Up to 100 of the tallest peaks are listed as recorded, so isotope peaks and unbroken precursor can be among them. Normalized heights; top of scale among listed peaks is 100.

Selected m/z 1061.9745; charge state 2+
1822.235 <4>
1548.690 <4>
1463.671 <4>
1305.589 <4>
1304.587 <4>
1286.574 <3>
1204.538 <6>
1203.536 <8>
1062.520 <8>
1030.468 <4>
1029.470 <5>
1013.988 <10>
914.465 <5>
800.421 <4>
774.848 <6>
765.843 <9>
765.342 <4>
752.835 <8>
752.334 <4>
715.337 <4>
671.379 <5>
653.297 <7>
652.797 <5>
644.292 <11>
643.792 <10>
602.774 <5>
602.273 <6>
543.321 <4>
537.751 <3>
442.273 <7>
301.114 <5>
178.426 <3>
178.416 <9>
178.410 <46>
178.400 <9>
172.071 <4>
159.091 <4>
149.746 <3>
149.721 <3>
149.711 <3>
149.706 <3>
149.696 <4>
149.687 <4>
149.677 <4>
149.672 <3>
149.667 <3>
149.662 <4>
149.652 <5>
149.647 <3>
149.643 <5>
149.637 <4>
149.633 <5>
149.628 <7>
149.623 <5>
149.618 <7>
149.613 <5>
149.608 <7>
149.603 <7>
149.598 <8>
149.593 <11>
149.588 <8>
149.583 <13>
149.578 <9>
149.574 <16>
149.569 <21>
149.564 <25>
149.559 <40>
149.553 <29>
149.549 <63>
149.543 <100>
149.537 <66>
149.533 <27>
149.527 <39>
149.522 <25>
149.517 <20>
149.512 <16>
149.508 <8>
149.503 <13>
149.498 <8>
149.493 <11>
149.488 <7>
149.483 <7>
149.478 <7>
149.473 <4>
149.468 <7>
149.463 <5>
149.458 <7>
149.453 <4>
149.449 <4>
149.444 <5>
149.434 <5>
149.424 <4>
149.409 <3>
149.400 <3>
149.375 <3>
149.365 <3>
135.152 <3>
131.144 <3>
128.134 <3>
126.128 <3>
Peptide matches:
* (+304.21)-HTQENC(+57.02)ETWGVNGETG | 0.70
* another sequence or form | 0.30
Assignments: 126.128 (reporter ion), 128.134 (reporter ion), 131.144 (reporter ion), 135.152 (reporter ion), 159.091 (Imm-W), 442.273 (b1+), 543.321 (b2+), 643.792 (b8-H2O++), 644.292 (b8-H2O++ iso1), 652.797 (b8++), 653.297 (b8++ iso1), 671.379 (b3+), 765.342 (b10-H2O++), 800.421 (b4+), 914.465 (b5+), 1203.536 (b7+), 1204.538 (b7+ iso1), 1286.574 (b8-H2O+), 1304.587 (b8+), 1305.589 (b8+ iso1)

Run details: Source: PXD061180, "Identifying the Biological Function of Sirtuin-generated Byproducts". The sample under study is from Homo sapiens. The study asks whether O-acetyl-ADP-ribose, a byproduct of sirtuin deacetylation, and related metabolites bind proteins. HCT116 cell lysates were treated with water or each metabolite, heated over a temperature gradient, and the soluble proteome was quantified in one TMTpro multiplex using a proteome integral solubility (PISA) assay. The runs are basic reversed-phase fractions of that single multiplex. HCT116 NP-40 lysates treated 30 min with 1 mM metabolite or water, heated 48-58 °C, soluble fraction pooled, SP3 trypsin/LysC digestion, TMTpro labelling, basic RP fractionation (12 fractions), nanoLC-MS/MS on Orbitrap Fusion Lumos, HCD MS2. Experimental condition: strain: HCT116; material: cell lysate; extract: soluble fraction after 48-58 °C heat gradient; multiplexed treatments: water control, O-acetyl-ADP-ribose, ADP-ribose, nicotinamide, NAD, AMP (1 mM each). Digestion of the proteins employed trypsin. Instrument used: Orbitrap Fusion Lumos. Fragmentation used: HCD.